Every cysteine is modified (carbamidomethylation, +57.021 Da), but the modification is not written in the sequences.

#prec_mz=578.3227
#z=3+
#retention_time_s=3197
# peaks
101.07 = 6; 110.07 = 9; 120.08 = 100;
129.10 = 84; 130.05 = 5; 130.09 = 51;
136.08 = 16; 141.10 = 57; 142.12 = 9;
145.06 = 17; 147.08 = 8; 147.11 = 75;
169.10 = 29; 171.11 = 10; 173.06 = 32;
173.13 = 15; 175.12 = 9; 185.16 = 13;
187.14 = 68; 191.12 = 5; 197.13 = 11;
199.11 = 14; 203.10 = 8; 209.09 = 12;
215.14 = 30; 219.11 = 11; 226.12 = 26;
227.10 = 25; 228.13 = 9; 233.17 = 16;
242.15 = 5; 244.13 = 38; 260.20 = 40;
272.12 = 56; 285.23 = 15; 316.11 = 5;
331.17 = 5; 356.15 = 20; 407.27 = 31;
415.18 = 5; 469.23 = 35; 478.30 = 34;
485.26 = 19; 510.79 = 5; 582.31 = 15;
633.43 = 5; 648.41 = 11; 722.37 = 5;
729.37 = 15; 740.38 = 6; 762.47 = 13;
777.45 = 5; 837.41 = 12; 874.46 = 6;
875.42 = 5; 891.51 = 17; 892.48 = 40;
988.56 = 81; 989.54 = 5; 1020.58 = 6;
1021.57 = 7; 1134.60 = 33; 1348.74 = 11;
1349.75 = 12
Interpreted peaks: 147.11 is y1; 260.20 is y2; 407.27 is y3; 478.30 is y4; 648.41 is y6; 777.45 is y7; 892.48 is y8; 1020.58 is y9; 510.79 is y9²⁺; 1134.60 is y10; 1348.74 is y12; 173.06 is b2; 272.12 is b3; 129.10 is y1-H2O; 130.09 is y1-NH3; 874.46 is y8-H2O; 145.06 is a2; 244.13 is a3; 171.11 is internal AV; 187.14 is internal LT-CO; 191.12 is internal AF-CO; 197.13 is internal LT-H2O; 215.14 is internal LT; 219.11 is internal AF; 228.13 is internal IN; 242.15 is internal AVA; 316.11 is internal DEA; 415.18 is internal DEAV; 120.08 is imm F; 1349.75 is y12 iso1
Proposed peptides: {"DGVLTINKDEAVAFIK": "almost certain"}
Modified residues: none | Theoretical neutral mass: 1731.9407 Da | Matched intensity: 60% | Protein: Glycine reductase complex proprotein (TPE_0063, S6A2E9) | Location: 23-38 | Residues whose order the peaks leave open: D1-G2, T5-I6, A11-V12

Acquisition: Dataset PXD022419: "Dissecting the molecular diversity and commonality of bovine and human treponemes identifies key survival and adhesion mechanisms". The digesting enzyme was trypsin. Mass spectrometer used: Q Exactive.